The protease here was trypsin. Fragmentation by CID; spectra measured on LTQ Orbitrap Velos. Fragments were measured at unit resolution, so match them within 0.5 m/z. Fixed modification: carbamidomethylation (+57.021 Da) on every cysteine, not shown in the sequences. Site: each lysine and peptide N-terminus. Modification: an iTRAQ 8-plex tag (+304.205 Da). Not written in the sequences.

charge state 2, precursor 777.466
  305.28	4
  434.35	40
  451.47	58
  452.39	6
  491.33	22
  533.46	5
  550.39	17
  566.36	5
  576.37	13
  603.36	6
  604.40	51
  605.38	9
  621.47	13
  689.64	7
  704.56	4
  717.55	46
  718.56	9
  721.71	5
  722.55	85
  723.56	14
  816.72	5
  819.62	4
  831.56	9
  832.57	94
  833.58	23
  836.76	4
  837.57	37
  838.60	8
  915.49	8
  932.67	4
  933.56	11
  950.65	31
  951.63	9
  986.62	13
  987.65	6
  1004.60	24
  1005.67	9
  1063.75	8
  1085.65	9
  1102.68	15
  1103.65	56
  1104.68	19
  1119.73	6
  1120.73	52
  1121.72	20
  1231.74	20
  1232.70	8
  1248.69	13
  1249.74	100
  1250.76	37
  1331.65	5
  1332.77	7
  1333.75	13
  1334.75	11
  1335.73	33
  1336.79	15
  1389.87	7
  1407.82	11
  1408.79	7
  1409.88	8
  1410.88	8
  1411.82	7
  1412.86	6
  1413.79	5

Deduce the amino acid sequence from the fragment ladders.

The precursor at m/z 777.466 with charge 2+ has a neutral mass of 1552.917 Da.

y series, read from the C-terminus, beginning at water plus a proton (19.018):
y1 451.47: +432.45 = K(+304.21)
y2 550.39: +98.92 = V
y3 621.47: +71.08 = A
y4 722.55: +101.08 = T
y5 837.57: +115.02 = D
y6 950.65: +113.08 = L/I
y7 1063.75: +113.10 = L/I
y8 1120.73: +56.98 = G
Whole peptide (MH+) minus the last y ion: 433.19 = E with the terminal +304.21

Stepping through the b ions from the N-terminus, beginning from a proton (1.007):
b1 434.35: +433.34 = E with the terminal +304.21
b2 491.33: +56.98 = G
b3 604.40: +113.07 = L/I
b4 717.55: +113.15 = L/I
b5 832.57: +115.02 = D
b6 933.56: +100.99 = T
b7 1004.60: +71.04 = A
b8 1103.65: +99.05 = V
End of the b ladder to MH+ - H2O: 432.26 = K(+304.21)

Sequence matched: EGLIDTAVK (theoretical mass 1552.929 Da). The steps do not tell L from I, so the letters chosen there are not shown by the ladders.

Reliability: 99%
Fragment annotation:
| m/z | ion |
|---|---|
| 434.35 | b1+ |
| 451.47 | y1+ |
| 452.39 | y1+ iso1 |
| 491.33 | b2+ |
| 533.46 | y2-NH3+ |
| 550.39 | y2+ |
| 576.37 | a3+ |
| 604.40 | b3+ |
| 605.38 | b3+ iso1 |
| 621.47 | y3+ |
| 704.56 | y4-H2O+ |
| 717.55 | b4+ |
| 718.56 | b4+ iso1 |
| 722.55 | y4+ |
| 723.56 | y4+ iso1 |
| 819.62 | y5-H2O+ |
| 832.57 | b5+ |
| 833.58 | b5+ iso1 |
| 837.57 | y5+ |
| 838.60 | y5+ iso1 |
| 915.49 | b6-H2O+ |
| 932.67 | y6-H2O+ |
| 933.56 | b6+ |
| 950.65 | y6+ |
| 951.63 | y6+ iso1 |
| 986.62 | b7-H2O+ |
| 987.65 | b7-H2O+ iso1 |
| 1004.60 | b7+ |
| 1005.67 | b7+ iso1 |
| 1063.75 | y7+ |
| 1085.65 | b8-H2O+ |
| 1102.68 | y8-H2O+ |
| 1103.65 | b8+ |
| 1104.68 | b8+ iso1 |
| 1120.73 | y8+ |
| 1121.72 | y8+ iso1 |